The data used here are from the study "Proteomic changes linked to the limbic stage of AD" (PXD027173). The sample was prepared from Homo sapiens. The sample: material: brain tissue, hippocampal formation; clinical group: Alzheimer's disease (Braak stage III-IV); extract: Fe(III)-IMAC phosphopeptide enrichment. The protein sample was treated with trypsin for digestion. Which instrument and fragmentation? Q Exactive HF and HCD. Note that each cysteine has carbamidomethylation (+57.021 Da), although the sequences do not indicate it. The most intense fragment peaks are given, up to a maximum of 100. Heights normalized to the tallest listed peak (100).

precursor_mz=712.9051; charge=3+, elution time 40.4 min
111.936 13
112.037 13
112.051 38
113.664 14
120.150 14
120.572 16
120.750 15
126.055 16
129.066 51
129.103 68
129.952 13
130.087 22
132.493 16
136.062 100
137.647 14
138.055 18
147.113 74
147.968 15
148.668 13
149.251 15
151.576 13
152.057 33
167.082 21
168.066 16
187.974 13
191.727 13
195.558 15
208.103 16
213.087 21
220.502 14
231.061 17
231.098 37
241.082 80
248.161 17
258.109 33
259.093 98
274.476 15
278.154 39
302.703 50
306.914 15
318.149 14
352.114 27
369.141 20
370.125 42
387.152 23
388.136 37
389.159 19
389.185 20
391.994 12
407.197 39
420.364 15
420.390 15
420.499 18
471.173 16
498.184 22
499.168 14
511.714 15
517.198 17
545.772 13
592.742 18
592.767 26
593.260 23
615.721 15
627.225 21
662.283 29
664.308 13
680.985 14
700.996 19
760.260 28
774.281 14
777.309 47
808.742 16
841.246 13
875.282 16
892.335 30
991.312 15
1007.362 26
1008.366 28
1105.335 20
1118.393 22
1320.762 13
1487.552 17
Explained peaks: 147.113 = y1 | 278.154 = y2 | 407.197 = y3 | 593.260 = y5 | 760.260 = y6 | 875.282 = y7 | 1105.335 = y9 | 129.066 = b2 | 258.109 = b3 | 387.152 = b4 | 774.281 = b7 | 129.103 = y1-18 | 130.087 = y1-17 | 389.185 = y3-18 | 662.283 = y6-98 | 777.309 = y7-98 | 389.159 = y7-98^2 | 892.335 = y8-98 | 1007.362 = y9-98 | 369.141 = b4-18 | 498.184 = b5-18 | 627.225 = b6-18 | 370.125 = int. EEE-18 | 388.136 = int. EEE | 1008.366 = y9-98+i
Peptide: GAEEEEEEEDDDS[+79.9663]GEEMK
Probability: 0.99
Elemental formula: C78H118N19O47PS; Monoisotopic mass: 2135.6886 Da; Mass error: +2.3 ppm; Matched intensity: 39%; Backbone bonds with an ion: 11 of 17; Protein's organism: Homo sapiens; Neutral mass: 2135.693 Da; Residues the ladder does not order: G1-A2, G14-E15